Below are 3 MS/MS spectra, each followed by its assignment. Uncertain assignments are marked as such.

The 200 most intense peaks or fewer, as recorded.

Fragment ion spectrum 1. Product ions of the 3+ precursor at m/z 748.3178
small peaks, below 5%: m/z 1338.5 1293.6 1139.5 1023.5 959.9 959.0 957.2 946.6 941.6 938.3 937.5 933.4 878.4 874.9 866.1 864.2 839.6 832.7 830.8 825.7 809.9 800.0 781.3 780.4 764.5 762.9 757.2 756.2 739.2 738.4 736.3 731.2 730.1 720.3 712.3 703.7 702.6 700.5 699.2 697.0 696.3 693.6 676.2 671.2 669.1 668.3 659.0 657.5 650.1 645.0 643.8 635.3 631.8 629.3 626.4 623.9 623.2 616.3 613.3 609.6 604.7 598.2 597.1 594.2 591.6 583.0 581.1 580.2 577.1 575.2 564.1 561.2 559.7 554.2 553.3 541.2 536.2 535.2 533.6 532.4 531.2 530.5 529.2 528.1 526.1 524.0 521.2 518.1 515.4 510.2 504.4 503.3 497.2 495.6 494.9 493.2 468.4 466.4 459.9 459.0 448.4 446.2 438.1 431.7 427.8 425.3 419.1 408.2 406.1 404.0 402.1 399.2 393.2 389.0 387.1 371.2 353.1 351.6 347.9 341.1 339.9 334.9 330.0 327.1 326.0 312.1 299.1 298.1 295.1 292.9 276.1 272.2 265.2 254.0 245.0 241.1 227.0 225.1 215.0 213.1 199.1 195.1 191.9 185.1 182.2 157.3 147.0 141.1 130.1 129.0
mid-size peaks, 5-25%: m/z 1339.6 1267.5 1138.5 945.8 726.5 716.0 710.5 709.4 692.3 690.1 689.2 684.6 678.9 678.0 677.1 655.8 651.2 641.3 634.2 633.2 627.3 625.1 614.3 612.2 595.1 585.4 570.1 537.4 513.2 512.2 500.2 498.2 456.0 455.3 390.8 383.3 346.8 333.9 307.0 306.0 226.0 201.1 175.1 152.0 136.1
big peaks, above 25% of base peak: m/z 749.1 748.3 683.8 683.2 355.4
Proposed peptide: RLLEDS(+79.97)ES(+79.97)EDEAPPSRPR [0.99]
Calculated monoisotopic mass: 2241.9304 Da | Cleavages seen: 9 of 17
Marked peaks: 136.1: b2++, 175.1: y1, 272.2: y2, 355.4: a3 or y6++, 390.8: y7++, 455.3: y8++, 515.4: y4, 612.2: y5, 613.3: y5 iso1, 627.3: b5, 683.2: b11-H3PO4++, 709.4: y6, 780.4: y7

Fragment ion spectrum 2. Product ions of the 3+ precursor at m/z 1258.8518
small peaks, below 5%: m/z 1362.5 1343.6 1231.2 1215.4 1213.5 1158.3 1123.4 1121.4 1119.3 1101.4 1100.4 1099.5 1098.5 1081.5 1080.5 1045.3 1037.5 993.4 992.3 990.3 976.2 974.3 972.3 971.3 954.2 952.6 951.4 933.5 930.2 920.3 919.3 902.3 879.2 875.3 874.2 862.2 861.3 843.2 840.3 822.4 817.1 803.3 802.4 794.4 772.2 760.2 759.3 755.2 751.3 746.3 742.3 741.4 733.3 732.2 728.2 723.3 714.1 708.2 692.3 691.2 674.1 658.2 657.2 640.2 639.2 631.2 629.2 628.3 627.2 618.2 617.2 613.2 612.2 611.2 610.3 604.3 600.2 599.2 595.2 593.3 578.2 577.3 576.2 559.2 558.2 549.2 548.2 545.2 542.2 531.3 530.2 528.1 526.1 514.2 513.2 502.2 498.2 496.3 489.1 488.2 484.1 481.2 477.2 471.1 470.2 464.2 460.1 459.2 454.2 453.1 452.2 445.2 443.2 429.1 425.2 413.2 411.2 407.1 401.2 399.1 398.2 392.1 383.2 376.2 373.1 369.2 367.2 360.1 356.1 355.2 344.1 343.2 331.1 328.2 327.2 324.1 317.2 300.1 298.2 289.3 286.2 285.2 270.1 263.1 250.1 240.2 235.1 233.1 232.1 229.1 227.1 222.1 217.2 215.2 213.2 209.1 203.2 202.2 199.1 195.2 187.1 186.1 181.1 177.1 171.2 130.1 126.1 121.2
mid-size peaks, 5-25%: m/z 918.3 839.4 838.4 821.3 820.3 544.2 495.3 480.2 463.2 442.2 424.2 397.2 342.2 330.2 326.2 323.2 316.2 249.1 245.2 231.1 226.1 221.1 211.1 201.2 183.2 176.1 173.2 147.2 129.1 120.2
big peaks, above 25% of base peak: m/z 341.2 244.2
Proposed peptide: unknown

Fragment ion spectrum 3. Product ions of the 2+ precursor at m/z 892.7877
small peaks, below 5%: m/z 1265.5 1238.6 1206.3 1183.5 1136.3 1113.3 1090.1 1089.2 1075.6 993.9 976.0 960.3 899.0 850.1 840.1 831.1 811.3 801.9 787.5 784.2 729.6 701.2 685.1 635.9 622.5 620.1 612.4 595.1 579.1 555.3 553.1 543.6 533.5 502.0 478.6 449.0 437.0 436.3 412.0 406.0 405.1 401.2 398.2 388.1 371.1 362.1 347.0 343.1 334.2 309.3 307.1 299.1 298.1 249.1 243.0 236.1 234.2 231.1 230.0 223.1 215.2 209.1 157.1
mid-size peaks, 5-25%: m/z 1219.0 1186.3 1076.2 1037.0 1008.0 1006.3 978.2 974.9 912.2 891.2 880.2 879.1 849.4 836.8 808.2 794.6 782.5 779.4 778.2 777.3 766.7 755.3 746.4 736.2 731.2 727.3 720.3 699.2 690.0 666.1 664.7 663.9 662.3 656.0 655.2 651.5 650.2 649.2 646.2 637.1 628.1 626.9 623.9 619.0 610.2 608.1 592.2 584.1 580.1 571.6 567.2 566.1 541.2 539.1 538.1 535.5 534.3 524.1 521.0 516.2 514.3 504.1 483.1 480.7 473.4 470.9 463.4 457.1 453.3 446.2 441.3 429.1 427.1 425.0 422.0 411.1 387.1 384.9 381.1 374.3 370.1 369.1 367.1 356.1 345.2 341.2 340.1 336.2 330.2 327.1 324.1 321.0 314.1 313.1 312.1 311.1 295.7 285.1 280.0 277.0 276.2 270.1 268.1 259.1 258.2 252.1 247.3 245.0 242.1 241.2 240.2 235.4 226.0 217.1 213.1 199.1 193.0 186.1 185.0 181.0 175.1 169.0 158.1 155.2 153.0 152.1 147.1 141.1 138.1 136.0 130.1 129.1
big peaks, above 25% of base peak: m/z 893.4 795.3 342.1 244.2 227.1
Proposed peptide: AS(+79.97)EDES(+79.97)DLEDEEEK [0.99]
Calculated monoisotopic mass: 1783.5598 Da | Cleavages seen: 7 of 13
Marked peaks: 129.1: y1-H2O, 141.1: b2-H3PO4, 147.1: y1, 270.1: b3-H3PO4, 276.2: y2, 387.1: y3-H2O, 405.1: y3, 483.1: b4, 514.3: b5-H3PO4, 516.2: y4-H2O, 534.3: y4, 584.1: a5, 649.2: y5, 650.2: y5 iso1, 778.2: y6, 779.4: y6 iso1, 1136.3: b9

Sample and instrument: The specimen is from Mus musculus. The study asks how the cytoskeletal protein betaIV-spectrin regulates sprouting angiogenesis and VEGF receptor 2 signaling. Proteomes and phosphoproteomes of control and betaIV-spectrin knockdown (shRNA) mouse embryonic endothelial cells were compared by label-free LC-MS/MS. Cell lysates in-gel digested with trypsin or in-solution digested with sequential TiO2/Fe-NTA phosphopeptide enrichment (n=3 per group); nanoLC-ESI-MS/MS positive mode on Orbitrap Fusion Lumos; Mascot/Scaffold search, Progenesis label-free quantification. The experiment used Orbitrap Fusion Lumos as its mass spectrometer. Fragments were measured at unit resolution, so match them within 0.5 m/z.